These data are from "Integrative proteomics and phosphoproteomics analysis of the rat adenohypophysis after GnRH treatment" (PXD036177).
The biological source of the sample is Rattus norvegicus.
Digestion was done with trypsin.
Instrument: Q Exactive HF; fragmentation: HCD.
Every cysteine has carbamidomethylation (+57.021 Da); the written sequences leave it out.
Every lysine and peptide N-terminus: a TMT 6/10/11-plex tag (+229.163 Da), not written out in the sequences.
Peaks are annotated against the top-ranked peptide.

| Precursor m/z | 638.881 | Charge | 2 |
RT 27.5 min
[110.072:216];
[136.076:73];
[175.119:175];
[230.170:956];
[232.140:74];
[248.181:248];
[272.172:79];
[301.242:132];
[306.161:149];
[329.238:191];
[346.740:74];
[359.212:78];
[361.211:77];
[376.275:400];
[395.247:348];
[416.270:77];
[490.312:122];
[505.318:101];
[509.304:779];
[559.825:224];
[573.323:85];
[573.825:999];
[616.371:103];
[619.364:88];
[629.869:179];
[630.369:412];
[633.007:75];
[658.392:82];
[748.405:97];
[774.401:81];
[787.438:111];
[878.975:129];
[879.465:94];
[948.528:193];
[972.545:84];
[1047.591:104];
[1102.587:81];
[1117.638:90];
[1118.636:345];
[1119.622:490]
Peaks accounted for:
| m/z | ion |
|---|---|
| 376.275 | y1 +K |
| 490.312 | y3 +GG |
| 619.364 | y4 +E |
| 748.405 | y5 +E |
| 948.528 | y7 +SL |
| 329.238 | b1 +V |
| 416.270 | b2 +S |
| 658.392 | b4 +LE |
| 787.438 | b5 +E |
| 301.242 | a1 |
| 629.869 | p-H2O++ |
| 630.369 | p-NH3++ |
| 230.170 | whole tag |
Plausible peptides:
#1 VSLEEGGK (99%)
Theoretical neutral mass: 1275.7440 Da | Backbone bonds with an ion: 6 of 7 | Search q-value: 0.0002 | Protein: Protein Aster-A (Gramd1a, Q3KR56) | Residues: 539-546 | Taxon: Rattus norvegicus | Neutral mass: 1275.747 Da